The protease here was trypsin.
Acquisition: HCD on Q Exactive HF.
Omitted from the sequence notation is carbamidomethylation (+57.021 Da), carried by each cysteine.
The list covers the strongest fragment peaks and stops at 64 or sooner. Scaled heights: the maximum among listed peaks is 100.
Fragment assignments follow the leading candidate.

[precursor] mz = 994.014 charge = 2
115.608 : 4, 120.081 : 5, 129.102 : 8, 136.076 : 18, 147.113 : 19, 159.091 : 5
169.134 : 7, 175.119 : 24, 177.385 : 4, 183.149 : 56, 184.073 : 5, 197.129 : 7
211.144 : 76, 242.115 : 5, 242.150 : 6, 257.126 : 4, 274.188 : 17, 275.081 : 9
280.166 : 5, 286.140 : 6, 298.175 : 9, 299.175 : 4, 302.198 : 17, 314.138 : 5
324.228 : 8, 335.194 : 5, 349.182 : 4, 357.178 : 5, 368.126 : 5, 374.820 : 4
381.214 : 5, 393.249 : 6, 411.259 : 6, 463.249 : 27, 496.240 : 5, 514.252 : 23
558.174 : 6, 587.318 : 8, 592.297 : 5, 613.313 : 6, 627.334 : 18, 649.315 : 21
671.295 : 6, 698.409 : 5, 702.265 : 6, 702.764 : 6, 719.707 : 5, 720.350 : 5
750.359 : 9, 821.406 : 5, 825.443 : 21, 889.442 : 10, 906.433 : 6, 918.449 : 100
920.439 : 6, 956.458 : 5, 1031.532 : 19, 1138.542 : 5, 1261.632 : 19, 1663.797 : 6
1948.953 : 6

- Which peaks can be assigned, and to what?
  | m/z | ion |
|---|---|
| 129.102 | y1-H2O |
| 147.113 | y1 |
| 183.149 | a2 |
| 211.144 | b2 |
| 280.166 | PIS-H2O internal |
| 298.175 | PIS internal |
| 324.228 | b3 |
| 335.194 | y3 |
| 393.249 | b4-H2O |
| 411.259 | b4 |
| 463.249 | y5 |
| 514.252 | PISTD internal |
| 592.297 | y6 |
| 627.334 | b6 |
| 649.315 | y7 |
| 750.359 | y8 |
| 821.406 | y9 |
| 918.449 | y10 |
| 1031.532 | y11 |
| 1261.632 | y13 |
| 1663.797 | y17 |

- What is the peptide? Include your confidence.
  LPISTDVTELPATGEGASTK
P(correct): 0.99

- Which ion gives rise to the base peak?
  m/z 918.449 is due to y10, that is, the last 10 residues (PATGEGASTK), charge 1+.

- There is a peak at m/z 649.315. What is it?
  The signal at m/z 649.315 corresponds to y7, namely the last 7 residues (GEGASTK), charge 1+.

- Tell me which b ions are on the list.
  b2, b3, b4 and b6.